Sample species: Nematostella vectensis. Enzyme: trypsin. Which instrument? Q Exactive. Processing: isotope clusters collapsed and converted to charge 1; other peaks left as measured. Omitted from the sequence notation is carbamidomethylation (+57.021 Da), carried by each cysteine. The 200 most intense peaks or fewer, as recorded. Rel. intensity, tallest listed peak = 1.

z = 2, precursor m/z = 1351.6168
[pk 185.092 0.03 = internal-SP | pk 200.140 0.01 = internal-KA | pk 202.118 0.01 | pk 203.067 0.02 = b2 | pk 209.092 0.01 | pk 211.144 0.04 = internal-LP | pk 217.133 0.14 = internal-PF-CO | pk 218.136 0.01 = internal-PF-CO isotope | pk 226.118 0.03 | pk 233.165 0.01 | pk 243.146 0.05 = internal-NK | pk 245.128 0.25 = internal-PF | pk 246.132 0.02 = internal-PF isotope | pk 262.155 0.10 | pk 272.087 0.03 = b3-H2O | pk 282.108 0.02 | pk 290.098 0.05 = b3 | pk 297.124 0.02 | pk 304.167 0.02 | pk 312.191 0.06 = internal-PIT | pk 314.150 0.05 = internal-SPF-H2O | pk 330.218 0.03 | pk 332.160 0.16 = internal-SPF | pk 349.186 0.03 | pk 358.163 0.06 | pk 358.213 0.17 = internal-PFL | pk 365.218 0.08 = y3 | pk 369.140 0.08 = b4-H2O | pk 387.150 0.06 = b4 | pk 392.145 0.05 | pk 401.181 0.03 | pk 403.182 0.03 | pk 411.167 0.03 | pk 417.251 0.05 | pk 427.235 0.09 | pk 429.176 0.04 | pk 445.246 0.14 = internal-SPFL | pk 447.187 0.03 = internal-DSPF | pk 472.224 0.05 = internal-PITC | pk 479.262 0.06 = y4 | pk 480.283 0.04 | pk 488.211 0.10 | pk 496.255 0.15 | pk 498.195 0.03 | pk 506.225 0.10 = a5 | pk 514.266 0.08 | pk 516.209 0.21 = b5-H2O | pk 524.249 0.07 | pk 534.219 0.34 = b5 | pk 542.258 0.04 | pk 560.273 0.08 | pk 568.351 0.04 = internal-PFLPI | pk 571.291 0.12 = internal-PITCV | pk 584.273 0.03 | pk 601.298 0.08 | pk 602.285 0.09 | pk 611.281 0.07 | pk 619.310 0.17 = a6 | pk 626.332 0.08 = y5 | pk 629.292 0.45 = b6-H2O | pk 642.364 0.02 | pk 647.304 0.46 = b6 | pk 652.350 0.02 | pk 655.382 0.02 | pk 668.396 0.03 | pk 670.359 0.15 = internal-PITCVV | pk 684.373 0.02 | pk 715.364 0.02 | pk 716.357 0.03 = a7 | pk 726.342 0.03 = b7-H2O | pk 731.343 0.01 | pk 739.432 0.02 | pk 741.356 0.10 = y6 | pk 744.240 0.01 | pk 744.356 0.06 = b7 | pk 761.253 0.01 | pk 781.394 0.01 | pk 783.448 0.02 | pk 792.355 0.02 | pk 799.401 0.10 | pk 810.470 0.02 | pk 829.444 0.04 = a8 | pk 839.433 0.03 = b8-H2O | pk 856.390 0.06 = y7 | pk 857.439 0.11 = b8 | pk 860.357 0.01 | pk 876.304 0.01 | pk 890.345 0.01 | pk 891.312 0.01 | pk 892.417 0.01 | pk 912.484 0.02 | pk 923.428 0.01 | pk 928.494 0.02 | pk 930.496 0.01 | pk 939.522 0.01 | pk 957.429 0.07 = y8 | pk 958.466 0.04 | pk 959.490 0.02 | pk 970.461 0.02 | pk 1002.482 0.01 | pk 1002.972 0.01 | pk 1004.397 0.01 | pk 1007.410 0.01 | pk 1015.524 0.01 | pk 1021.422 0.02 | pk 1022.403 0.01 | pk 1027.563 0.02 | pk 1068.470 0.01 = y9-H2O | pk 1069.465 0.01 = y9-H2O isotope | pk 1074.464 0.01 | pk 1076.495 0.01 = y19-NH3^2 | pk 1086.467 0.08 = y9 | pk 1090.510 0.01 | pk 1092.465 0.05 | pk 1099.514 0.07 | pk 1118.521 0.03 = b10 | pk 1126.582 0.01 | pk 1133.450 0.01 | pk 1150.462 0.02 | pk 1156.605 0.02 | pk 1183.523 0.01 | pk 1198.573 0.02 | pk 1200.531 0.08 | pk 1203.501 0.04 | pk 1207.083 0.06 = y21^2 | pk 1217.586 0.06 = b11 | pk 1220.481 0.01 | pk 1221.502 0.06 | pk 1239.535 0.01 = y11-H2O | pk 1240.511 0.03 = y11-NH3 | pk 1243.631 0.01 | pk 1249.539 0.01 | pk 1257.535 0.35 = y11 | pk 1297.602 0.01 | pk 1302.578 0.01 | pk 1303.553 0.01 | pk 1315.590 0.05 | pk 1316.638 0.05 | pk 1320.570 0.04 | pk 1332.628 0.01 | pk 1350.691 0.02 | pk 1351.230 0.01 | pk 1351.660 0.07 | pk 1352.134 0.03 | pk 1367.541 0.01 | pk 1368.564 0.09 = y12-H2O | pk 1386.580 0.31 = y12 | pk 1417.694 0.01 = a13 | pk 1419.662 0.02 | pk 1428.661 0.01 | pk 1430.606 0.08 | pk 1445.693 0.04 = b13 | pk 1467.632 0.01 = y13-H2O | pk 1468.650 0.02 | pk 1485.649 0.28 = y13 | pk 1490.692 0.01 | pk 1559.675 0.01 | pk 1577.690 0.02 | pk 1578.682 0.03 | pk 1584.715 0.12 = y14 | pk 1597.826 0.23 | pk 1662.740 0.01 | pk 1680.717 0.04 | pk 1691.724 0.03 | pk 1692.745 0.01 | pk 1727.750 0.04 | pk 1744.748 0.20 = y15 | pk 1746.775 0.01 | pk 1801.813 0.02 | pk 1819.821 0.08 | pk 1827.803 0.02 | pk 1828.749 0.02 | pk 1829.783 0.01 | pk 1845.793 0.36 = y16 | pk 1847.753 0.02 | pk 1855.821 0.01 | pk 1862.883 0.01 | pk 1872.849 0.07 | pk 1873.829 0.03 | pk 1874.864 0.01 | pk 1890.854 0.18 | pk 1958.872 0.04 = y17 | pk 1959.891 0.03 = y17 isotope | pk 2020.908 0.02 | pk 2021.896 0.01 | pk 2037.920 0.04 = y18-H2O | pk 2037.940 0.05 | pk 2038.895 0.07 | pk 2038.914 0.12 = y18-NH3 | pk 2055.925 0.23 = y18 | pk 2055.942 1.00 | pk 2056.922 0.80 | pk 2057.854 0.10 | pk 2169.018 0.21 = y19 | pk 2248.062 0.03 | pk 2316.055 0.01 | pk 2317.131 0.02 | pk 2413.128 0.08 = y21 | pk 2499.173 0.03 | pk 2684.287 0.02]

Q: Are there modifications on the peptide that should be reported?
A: No.

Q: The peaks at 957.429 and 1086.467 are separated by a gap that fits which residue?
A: Delta = 129.038; match: glutamate (E) (residue mass 129.043).

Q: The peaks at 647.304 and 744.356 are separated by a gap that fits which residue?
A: Peak-to-peak difference 97.052; matches proline (P), residue mass 97.053.

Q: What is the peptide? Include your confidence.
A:
1. SDSPFLPITCVVEGNETDDFNKAF (prob. 99%)